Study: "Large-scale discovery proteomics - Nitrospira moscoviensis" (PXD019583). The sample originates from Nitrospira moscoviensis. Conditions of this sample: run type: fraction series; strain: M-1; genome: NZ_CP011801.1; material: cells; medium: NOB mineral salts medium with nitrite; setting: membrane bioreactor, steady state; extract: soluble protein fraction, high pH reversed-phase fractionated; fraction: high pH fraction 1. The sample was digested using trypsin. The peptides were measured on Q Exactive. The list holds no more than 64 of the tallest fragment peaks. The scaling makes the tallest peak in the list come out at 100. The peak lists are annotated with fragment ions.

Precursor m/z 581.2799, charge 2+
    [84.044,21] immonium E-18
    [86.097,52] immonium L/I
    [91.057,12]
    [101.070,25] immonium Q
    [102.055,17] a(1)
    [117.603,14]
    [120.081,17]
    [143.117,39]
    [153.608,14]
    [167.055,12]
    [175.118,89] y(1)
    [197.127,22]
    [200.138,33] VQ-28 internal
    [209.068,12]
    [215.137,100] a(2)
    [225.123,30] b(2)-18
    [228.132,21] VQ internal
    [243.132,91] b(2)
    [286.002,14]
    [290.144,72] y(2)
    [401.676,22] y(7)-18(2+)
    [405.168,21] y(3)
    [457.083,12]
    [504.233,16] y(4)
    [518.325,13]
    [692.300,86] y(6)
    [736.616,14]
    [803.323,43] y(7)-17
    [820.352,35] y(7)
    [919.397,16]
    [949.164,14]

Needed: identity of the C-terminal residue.
Arginine (R).

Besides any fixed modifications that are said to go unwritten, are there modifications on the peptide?
Negative.

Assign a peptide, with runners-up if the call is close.
ELVQGMVDDR
Certainty: 0.99
Lower-ranked matches: none

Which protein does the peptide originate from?
Uncharacterized protein (NITMOv2_2317, A0A0K2GDP4), residues 13 to 22.

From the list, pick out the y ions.
y1, y2, y3, y4, y6 and y7.

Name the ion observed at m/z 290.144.
m/z 290.144 = y(2); the last 2 residues (DR), charge 1+.